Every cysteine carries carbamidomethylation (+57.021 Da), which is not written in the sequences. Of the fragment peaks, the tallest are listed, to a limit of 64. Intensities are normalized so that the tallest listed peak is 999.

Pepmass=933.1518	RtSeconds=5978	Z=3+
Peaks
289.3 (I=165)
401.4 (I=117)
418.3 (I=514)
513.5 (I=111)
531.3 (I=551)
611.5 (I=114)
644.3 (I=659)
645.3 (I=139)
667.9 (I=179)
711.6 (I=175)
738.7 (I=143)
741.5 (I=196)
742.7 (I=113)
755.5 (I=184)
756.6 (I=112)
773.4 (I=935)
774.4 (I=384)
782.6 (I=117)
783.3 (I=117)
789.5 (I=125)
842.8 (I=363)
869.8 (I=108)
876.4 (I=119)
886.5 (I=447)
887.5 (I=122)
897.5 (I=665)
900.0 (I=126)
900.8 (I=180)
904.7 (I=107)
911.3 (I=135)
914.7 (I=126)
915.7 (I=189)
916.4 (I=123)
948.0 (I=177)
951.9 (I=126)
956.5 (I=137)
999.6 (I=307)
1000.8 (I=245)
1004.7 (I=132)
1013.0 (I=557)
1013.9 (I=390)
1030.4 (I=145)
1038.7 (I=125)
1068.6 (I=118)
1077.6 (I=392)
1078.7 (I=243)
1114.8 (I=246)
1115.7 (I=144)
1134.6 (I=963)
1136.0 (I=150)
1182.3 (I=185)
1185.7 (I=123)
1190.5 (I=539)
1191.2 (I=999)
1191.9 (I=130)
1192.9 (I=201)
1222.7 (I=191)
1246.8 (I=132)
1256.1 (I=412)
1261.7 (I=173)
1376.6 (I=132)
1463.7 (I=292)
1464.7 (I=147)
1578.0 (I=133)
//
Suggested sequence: RPETGQLDPNILSDFDLIELLENR
Conf.: firm
Could also be: none found
Formula: C122H197N33O42
Error: +1.5 ppm
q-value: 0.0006
Observed mass: 2796.434 Da
Termini: one end was not made by the enzyme
Order not shown by the fragments: R1-L7, P9-I11, N23-R24
Ions assigned: 773.4 y6; 897.5 b8; 644.3 y5; 1013.0 b18(2+); 531.3 y4; 1190.5 b21(2+); 418.3 y3; 886.5 y7; 1077.6 b19(2+); 774.4 y6 isotope; 842.8 b15(2+); 999.6 y8; 1463.7 y12; 1114.8 y9; 1000.8 y8 isotope; 667.9 b12(2+); 711.6 b13(2+); 1261.7 y10; 289.3 y2; 1464.7 y12 isotope; 1115.7 y9 isotope; 645.3 y5 isotope; 956.5 b17(2+); 1376.6 y11; 900.0 b16(2+); 887.5 y7 isotope; 1068.6 b19-H2O(2+); 782.6 b7; 611.5 b11(2+)

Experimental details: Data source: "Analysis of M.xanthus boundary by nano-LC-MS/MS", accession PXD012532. The sample material stems from Myxococcus xanthus DK 1622. Experimental condition: strain: DK1622; material: colony cells from interaction zone; medium: CTT agar (1.5%); pairing: wild type with wild type (non-boundary); genotype: wild type. Digestion was done with trypsin. Which instrument and fragmentation? LTQ Orbitrap Velos and CID. The fragment scans are low resolution (about ±0.5 m/z).